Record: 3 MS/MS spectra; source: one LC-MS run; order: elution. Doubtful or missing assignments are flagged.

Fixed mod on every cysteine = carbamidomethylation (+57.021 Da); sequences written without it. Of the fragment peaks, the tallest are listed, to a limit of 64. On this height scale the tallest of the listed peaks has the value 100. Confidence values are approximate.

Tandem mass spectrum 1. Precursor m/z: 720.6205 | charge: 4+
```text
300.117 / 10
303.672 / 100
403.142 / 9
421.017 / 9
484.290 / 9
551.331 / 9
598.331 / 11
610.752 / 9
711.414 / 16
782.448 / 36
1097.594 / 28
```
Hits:
1) SEISELRRTMQNLEIELQSQLSM[+15.9949]K | 0.25
2) SEISELRRTM[+15.9949]QNLEIELQSQLSMK | 0.25
3) GVPDSINKQNAPVSSSAEDTVALNHLSK as its M+1 isotope | 0.15
Precursor neutral mass: 2878.453 Da
Labelled peaks for the leading candidate: no ion series assigned

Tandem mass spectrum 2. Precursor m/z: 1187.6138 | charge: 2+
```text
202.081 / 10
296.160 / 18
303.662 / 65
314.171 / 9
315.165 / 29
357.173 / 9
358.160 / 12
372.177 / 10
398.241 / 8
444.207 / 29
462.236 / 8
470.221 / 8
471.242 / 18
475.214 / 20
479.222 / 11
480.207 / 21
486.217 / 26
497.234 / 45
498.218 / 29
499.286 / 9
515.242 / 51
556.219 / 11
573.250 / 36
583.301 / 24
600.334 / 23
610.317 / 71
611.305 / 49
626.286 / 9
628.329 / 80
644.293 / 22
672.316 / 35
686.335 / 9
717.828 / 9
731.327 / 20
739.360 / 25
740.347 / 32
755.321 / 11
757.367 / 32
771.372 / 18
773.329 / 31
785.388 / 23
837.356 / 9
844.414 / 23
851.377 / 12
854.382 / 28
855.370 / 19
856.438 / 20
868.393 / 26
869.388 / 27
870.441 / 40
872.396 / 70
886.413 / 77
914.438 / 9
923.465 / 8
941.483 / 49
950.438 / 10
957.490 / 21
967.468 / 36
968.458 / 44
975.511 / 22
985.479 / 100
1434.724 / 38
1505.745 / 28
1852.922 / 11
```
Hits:
1) QSVEADINGLRKVLDDLTMTR | 0.45
2) QSVEAIDNGLRKVLDDLTMTR | 0.05
These differ by one swap of neighbours.
Precursor neutral mass: 2373.213 Da
Labelled peaks for the leading candidate: b5 at 515.242 | b5-H2O at 497.234 | b3 at 315.165 | b4 at 444.207 | b5-NH3 at 498.218 | b11-H2O²⁺ at 583.301 | b18-H2O²⁺ at 975.511
Probably co-isolated: HGQSITFVAPNEMGYLQIIEK (2+), giving b7 at 771.372 | b8 at 870.441 | b9 at 941.483 | y12 at 1434.724

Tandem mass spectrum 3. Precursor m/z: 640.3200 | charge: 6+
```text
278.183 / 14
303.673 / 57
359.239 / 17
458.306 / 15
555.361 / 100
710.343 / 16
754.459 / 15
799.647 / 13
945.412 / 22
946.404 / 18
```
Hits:
1) KAAEESEEALTEALTGADMVFITAGMGGGSGTGAAPVIAR | 0.60
Precursor neutral mass: 3835.876 Da
Labelled peaks: y5 at 555.361 | b9 at 945.412 | y3 at 359.239 | y8 at 754.459 | y4 at 458.306 | y5²⁺ at 278.183

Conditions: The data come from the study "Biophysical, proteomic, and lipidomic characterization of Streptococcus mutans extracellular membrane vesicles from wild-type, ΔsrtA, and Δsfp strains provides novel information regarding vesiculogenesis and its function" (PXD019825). The biological source of the sample is Streptococcus mutans serotype C. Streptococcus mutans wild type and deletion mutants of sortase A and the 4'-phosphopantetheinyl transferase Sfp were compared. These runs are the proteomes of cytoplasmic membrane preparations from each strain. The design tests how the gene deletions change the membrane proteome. Conditions of this sample: material: cytoplasmic membrane; medium: Terleckyj defined medium; genotype: wild type. The proteins were cleaved with trypsin. MS/MS acquired on Q Exactive HF.